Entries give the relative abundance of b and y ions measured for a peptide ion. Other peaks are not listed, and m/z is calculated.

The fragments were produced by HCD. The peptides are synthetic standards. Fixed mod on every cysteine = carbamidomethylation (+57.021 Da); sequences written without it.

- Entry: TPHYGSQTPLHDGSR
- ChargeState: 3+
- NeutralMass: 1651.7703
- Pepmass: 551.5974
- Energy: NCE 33
| m/e | Abundance | label |
| :--- | :--- | :--- |
| 175.1190 | 64 | y1 |
| 199.1077 | 73 | b2 |
| 262.1510 | 11 | y2 |
| 286.1328 | 398 | y5 2+ |
| 319.1725 | 444 | y3 |
| 336.1666 | 100 | b3 |
| 342.6748 | 42 | y6 2+ |
| 386.1747 | 30 | b7 2+ |
| 391.2012 | 335 | y7 2+ |
| 434.1994 | 357 | y4 |
| 436.6985 | 12 | b8 2+ |
| 441.7250 | 68 | y8 2+ |
| 485.2249 | 6 | b9 2+ |
| 499.2299 | 30 | b4 |
| 505.7543 | 11 | y9 2+ |
| 549.2703 | 48 | y10 2+ |
| 556.2514 | 5 | b5 |
| 571.2583 | 615 | y5 |
| 577.7811 | 239 | y11 2+ |
| 643.2834 | 23 | b6 |
| 659.3127 | 289 | y12 2+ |
| 684.3423 | 236 | y6 |
| 727.8422 | 141 | y13 2+ |
| 771.3420 | 69 | b7 |
| 776.3686 | 5 | y14 2+ |
| 781.3951 | 999 | y7 |
| 872.3897 | 60 | b8 |
| 882.4428 | 163 | y8 |
| 1010.5014 | 26 | y9 |
| 1082.5265 | 20 | b10 |
| 1097.5334 | 30 | y10 |
| 1154.5549 | 112 | y11 |
| 1317.6182 | 39 | y12 |

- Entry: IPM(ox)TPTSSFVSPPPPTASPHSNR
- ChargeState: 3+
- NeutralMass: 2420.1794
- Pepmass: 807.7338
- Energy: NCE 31
| m/e | Abundance | label |
| :--- | :--- | :--- |
| 175.1190 | 301 | y1 |
| 211.1441 | 29 | b2 |
| 257.1300 | 37 | y4 2+ |
| 289.1619 | 112 | y2 |
| 435.2148 | 71 | y8 2+ |
| 483.7412 | 108 | y9 2+ |
| 513.2528 | 114 | y4 |
| 532.2676 | 886 | y10 2+ |
| 556.2800 | 30 | b5 |
| 580.7940 | 500 | y11 2+ |
| 610.3056 | 402 | y5 |
| 629.3204 | 999 | y12 2+ |
| 657.3276 | 25 | b6 |
| 697.3376 | 23 | y6 |
| 768.3748 | 9 | y7 |
| 831.3917 | 80 | b8 |
| 839.4208 | 8 | y16 2+ |
| 869.4224 | 78 | y8 |
| 966.4752 | 394 | y9 |
| 978.4601 | 187 | b9 |
| 1063.5280 | 491 | y10 |
| 1154.5549 | 83 | y22 2+ |
| 1160.5807 | 483 | y11 |
| 1164.5605 | 83 | b11 |
| 1257.6334 | 151 | y12 |
| 1344.6655 | 107 | y13 |

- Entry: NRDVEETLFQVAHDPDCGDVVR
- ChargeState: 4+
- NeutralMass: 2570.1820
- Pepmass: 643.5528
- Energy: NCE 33
| m/e | Abundance | label |
| :--- | :--- | :--- |
| 175.1190 | 277 | y1 |
| 274.1874 | 72 | y2 |
| 373.2558 | 217 | y3 |
| 386.1783 | 79 | b3 |
| 422.6934 | 111 | b7 2+ |
| 459.2109 | 151 | y8 2+ |
| 479.2354 | 28 | b8 2+ |
| 485.2467 | 140 | b4 |
| 488.2827 | 76 | y4 |
| 545.3042 | 170 | y5 |
| 585.2538 | 212 | y10 2+ |
| 614.2892 | 294 | b5 |
| 620.7724 | 224 | y11 2+ |
| 670.3066 | 248 | y12 2+ |
| 705.3348 | 308 | y6 |
| 734.3359 | 144 | y13 2+ |
| 743.3318 | 389 | b6 |
| 807.8701 | 404 | y14 2+ |
| 844.3795 | 558 | b7 |
| 864.4121 | 47 | y15 2+ |
| 917.4146 | 999 | y8 |
| 933.9345 | 36 | b16 2+ |
| 957.4636 | 401 | b8 |
| 1032.4415 | 351 | y9 |
| 1104.5320 | 58 | b9 |
| 1169.5004 | 179 | y10 |
| 1232.5906 | 54 | b10 |
| 1240.5375 | 128 | y11 |

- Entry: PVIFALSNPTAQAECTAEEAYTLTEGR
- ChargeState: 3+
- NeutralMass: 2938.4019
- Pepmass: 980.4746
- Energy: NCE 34
| m/e | Abundance | label |
| :--- | :--- | :--- |
| 175.1190 | 202 | y1 |
| 181.0951 | 148 | y3 2+ |
| 197.1284 | 709 | b2 |
| 232.1404 | 566 | y2 |
| 310.2125 | 494 | b3 |
| 361.1830 | 365 | y3 |
| 457.2809 | 250 | b4 |
| 462.2307 | 845 | y4 |
| 528.3181 | 586 | b5 |
| 575.3148 | 423 | y5 |
| 641.4021 | 539 | b6 |
| 676.3624 | 890 | y6 |
| 728.4341 | 225 | b7 |
| 839.4258 | 972 | y7 |
| 842.4771 | 363 | b8 |
| 910.4629 | 999 | y8 |
| 939.5298 | 28 | b9 |
| 1039.5055 | 838 | y9 |
| 1111.6146 | 130 | b11 |
| 1168.5481 | 940 | y10 |
| 1239.5852 | 623 | y11 |
| 1310.7103 | 68 | b13 |
| 1340.6328 | 439 | y12 |
| 1439.7529 | 57 | b14 |
| 1500.6635 | 405 | y13 |
| 1629.7061 | 185 | y14 |
| 1700.7432 | 126 | y15 |
| 1828.8018 | 46 | y16 |

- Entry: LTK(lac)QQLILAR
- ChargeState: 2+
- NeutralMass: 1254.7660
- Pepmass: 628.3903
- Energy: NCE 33
| m/e | Abundance | label |
| :--- | :--- | :--- |
| 175.1190 | 233 | y1 |
| 215.1390 | 117 | b2 |
| 246.1561 | 195 | y2 |
| 359.2401 | 432 | y3 |
| 415.2551 | 65 | b3 |
| 472.3242 | 307 | y4 |
| 521.3244 | 97 | y8 2+ |
| 543.3137 | 30 | b4 |
| 571.8482 | 32 | y9 2+ |
| 585.4083 | 371 | y5 |
| 671.3723 | 43 | b5 |
| 713.4669 | 695 | y6 |
| 784.4564 | 29 | b6 |
| 841.5254 | 999 | y7 |
| 897.5404 | 13 | b7 |
| 1010.6245 | 26 | b8 |
| 1041.6415 | 518 | y8 |
| 1142.6892 | 136 | y9 |

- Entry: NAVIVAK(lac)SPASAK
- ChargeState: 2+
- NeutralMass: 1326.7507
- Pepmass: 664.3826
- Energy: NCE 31
| m/e | Abundance | label |
| :--- | :--- | :--- |
| 147.1128 | 69 | y1 |
| 186.0873 | 453 | b2 |
| 218.1499 | 11 | y2 |
| 285.1557 | 999 | b3 |
| 305.1819 | 98 | y3 |
| 376.2191 | 10 | y4 |
| 398.2398 | 195 | b4 |
| 416.2322 | 25 | y8 2+ |
| 465.7664 | 48 | y9 2+ |
| 473.2718 | 280 | y5 |
| 497.3082 | 40 | b5 |
| 512.2953 | 19 | b10 2+ |
| 522.3084 | 10 | y10 2+ |
| 560.3038 | 257 | y6 |
| 760.4199 | 199 | y7 |
| 768.4614 | 7 | b7 |
| 831.4570 | 382 | y8 |
| 930.5255 | 518 | y9 |
| 1043.6095 | 441 | y10 |
| 1142.6780 | 77 | y11 |
| 1181.6525 | 2 | b12 |
| 1213.7151 | 3 | y12 |